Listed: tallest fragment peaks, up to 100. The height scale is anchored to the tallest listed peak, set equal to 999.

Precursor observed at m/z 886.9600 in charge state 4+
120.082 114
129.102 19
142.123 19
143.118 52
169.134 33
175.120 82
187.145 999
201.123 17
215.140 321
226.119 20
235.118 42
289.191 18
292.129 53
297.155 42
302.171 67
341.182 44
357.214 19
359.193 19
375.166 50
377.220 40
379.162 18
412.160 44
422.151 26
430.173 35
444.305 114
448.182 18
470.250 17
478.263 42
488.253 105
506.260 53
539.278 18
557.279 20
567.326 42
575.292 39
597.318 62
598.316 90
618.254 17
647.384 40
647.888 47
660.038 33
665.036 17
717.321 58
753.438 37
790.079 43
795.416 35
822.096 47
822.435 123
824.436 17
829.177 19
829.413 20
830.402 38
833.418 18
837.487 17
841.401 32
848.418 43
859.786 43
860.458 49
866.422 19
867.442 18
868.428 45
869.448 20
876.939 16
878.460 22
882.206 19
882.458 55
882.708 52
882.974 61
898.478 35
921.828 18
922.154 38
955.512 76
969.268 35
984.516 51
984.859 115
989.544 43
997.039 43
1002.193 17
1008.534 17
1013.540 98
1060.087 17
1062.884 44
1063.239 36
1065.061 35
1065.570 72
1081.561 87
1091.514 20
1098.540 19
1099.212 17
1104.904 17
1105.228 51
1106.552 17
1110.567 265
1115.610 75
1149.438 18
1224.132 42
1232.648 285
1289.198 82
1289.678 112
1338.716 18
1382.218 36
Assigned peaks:
  120.08 imm. F
  175.12 y1
  187.15 a2
  201.12 int LS
  215.14 b2
  235.12 int PH
  292.13 int SGF
  302.17 b3
  341.18 b4-H2O
  359.19 b4
  377.22 y6++
  379.16 int SGFS
  444.31 y3
  478.26 a5
  488.25 b5-H2O
  506.26 b5
  575.29 b6-H2O
  647.38 y11++
  647.89 y11++ iso1
  753.44 y6
  822.10 y21+++
  822.44 y21+++ iso1
  859.79 y22+++
  882.21 parent-H2O++++
  882.46 parent-NH3++++
  882.71 parent-NH3++++ iso1
  898.48 y15++
  921.83 y24+++
  955.51 y25+++
  984.52 y26+++
  984.86 y26+++ iso1
  1013.54 y27+++
  1065.06 y18++
  1065.57 y18++ iso1
  1081.56 y29+++
  1110.57 y30+++
  1224.13 y21-NH3++
  1232.65 y21++
  1289.20 y22++
  1338.72 y23++
  1382.22 y24++
Potential peptides:
1. TLSGFSSTSVLPHTGYIYHSDIVQSLPPDLRR as its M+1 isotope (probable, 85%)
Modified residues: none; Bond coverage: 16 of 31; Species: Homo sapiens; Observed mass: 3543.811 Da (M+1 peak)

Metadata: Derived from Homo sapiens. Digest: trypsin. Acquired with HCD fragmentation.